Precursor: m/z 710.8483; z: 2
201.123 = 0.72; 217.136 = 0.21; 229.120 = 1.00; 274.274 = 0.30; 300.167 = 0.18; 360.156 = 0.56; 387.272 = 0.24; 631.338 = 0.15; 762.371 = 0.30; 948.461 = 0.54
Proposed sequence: DLMLWMEDVIR
ID confidence: 0.99
PTMs: none
Chemical formula: C63H101N15O18S2
Monoisotopic mass: 1419.6890 Da
Cleavages seen: 6 of 10
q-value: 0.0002
Species: Homo sapiens
Assignments: 387.272: y3 | 631.338: y5 | 762.371: y6 | 948.461: y7 | 229.120: b2 | 360.156: b3 | 201.123: a2

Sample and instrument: In terms of species, the sample is from Homo sapiens. Sample details: strain: A549 cell line; material: cells. Proteins were proteolysed with trypsin. Mass spectrometer: maXis.